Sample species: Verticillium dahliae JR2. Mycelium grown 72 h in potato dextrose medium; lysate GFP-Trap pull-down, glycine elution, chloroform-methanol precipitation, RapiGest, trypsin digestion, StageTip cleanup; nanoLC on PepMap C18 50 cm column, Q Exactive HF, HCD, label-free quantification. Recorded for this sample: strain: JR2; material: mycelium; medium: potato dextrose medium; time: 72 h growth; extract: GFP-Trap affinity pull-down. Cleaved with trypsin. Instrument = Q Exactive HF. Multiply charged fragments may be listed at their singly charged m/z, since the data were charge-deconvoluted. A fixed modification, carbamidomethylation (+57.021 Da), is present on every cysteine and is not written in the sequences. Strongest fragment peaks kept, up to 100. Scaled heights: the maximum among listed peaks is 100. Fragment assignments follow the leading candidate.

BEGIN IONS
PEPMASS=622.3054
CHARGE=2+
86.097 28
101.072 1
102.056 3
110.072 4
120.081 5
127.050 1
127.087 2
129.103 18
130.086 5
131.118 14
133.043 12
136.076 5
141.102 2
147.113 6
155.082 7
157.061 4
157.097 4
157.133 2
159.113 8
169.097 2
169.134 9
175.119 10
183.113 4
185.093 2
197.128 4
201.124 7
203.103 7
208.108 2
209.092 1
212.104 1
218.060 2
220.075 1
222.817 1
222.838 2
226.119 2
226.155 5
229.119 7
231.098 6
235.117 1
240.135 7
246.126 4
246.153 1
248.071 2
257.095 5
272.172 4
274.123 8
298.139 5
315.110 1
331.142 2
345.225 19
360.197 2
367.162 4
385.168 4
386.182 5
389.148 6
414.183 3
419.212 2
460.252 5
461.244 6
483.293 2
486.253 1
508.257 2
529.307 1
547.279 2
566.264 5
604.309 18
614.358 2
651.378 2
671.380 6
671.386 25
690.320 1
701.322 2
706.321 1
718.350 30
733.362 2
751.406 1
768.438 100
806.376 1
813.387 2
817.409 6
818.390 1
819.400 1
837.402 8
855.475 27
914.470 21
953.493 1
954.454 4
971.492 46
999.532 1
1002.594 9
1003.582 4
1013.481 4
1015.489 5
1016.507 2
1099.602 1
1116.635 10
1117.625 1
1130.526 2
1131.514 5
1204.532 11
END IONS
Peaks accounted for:
- y1 +R, 175.119
- y2 +A, 246.153
- y3 +N, 360.197
- y4 +T, 461.244
- y6 +PL, 671.386
- y7 +P, 768.438
- y8 +S, 855.475
- y9 +C, 1015.489
- y9^2, 508.257
- y10 +D, 1130.526
- b2 +LD, 229.119
- b3 +C, 389.148
- y7-NH3, 751.406
- a2, 201.124
- L/I immonium, 86.097
- C(cam) immonium, 133.043
Peptide: LDCSPPLTNAR, probability 90%
Modifications: only the fixed ones
Elemental formula: C51H86N16O18S
Protein: Lysine--tRNA ligase (BJF96_g2859, A0A2J8CAE0)
Observed mass: 1242.596 Da
Residues whose order the peaks leave open: P6-L7